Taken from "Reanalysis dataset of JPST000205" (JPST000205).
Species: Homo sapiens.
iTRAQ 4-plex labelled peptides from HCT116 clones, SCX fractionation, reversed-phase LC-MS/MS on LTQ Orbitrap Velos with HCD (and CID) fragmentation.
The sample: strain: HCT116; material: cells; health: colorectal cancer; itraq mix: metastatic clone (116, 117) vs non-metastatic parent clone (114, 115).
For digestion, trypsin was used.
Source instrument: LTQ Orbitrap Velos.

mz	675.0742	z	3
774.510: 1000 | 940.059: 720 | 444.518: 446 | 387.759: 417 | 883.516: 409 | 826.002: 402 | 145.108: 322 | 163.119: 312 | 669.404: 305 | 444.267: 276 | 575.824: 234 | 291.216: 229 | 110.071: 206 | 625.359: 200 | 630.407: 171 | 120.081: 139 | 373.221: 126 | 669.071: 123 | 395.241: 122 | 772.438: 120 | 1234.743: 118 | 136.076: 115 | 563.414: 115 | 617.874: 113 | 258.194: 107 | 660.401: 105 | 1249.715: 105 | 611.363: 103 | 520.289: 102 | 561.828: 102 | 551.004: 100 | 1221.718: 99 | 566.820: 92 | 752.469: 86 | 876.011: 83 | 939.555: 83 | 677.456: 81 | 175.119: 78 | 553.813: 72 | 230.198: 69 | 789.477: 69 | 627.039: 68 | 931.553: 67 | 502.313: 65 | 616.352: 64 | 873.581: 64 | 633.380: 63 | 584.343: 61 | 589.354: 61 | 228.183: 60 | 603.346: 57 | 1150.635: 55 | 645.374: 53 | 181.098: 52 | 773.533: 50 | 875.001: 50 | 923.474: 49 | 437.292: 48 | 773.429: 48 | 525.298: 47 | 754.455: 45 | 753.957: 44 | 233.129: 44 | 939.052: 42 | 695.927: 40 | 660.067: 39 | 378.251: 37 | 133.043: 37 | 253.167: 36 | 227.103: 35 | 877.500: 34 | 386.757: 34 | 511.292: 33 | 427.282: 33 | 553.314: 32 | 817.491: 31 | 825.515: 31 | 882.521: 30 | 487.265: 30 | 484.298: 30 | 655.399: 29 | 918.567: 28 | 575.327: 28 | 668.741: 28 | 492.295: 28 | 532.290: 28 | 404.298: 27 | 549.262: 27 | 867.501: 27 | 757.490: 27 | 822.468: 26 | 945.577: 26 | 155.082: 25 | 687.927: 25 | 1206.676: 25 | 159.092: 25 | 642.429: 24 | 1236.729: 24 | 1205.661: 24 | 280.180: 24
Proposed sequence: (itraq4)-LDFLRPYTVPNK(itraq4)K(itraq4)
Chance of being right: 0.99
Chemical formula: C87[13C]9H155N22[15N]3O22; Mass error: +0.8 ppm; Intensity explained: 57%; Backbone bonds with an ion: 11 of 12; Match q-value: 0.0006; Source protein: Proteasome subunit beta type-7 (PSMB7, Q99436); Location: 226-238; Observed mass: 2022.201 Da; Order taken from the database: P6-Y7
Peaks accounted for:
  291.22 y1
  563.41 y2
  677.46 y3
  774.51 y4
  387.76 y4 2+
  873.58 y5
  437.29 y5 2+
  1234.74 y8
  617.87 y8 2+
  695.93 y9 2+
  752.47 y10 2+
  826.00 y11 2+
  551.00 y11 3+
  883.52 y12 2+
  589.35 y12 3+
  258.19 b1
  373.22 b2
  520.29 b3
  633.38 b4
  789.48 b5
  395.24 b5 2+
  525.30 b7 2+
  1150.64 b8
  575.82 b8 2+
  1249.72 b9
  625.36 b9 2+
  757.49 y4-NH3
  817.49 y11-NH3 2+
  875.00 y12-NH3 2+
  566.82 b8-H2O 2+
  616.35 b9-H2O 2+
  230.20 a1
  492.30 a3
  1221.72 a9
  669.07 parent-H2O 3+
  669.40 parent-NH3 3+
  484.30 PNK(itraq4) internal
  532.29 DFLR internal
  120.08 F immonium
  136.08 Y immonium
  145.11 tag ion